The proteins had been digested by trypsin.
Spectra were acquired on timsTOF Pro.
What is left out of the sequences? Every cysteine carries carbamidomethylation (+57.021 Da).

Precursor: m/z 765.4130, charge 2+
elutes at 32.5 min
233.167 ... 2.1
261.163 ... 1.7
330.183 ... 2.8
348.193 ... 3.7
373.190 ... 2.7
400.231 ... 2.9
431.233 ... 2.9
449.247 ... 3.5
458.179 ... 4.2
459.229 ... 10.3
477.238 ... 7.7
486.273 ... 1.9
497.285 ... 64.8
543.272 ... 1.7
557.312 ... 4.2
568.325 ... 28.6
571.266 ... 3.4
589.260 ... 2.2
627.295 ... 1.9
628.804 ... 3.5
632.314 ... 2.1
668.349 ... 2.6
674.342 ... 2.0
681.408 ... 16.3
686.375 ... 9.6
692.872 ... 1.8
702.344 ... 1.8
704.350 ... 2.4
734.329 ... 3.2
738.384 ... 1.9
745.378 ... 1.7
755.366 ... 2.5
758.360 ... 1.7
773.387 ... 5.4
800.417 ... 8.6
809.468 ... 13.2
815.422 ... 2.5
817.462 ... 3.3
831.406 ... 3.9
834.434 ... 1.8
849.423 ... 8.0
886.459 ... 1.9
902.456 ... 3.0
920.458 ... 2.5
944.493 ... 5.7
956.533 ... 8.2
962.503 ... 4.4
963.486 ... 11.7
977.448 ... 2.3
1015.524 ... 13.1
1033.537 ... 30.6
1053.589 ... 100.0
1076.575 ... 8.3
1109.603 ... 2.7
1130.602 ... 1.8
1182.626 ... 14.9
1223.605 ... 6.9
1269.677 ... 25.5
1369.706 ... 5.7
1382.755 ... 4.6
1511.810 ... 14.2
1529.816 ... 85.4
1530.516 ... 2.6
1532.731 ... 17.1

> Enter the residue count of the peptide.
Its length is 13 residues.

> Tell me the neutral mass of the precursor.
A neutral mass of 1528.811 Da follows from (m/z − 1.00728) × 2.

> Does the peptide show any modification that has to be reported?
No reportable modification.

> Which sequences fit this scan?
FLSEPFQLAPPQR
Match confidence: 99%

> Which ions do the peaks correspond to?
233.167 a2 | 261.163 b2 | 330.183 b3-H2O | 348.193 b3 | 373.190 internal PFQ | 400.231 y3 | 459.229 b4-H2O | 477.238 b4 | 486.273 internal PFQL | 497.285 y4 | 557.312 internal PFQLA | 568.325 y5 | 681.408 y6 | 809.468 y7 | 831.406 b7-H2O | 849.423 b7 | 944.493 b8-H2O | 956.533 y8 | 962.503 b8 | 1015.524 b9-H2O | 1033.537 b9 | 1053.589 y9 | 1130.602 b10 | 1182.626 y10 | 1269.677 y11 | 1382.755 y12 | 1529.816 precursor

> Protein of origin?
RanBP2-type domain-containing protein (L916_13412, W2ILT6), residues 1069 to 1081; number of other genes with the same peptide: 2.

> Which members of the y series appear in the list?
y3, y4, y5, y6, y7, y8, y9, y10, y11 and y12.

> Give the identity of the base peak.
m/z 1053.589 is labelled y9, which refers to the last 9 residues (PFQLAPPQR), charge 1+.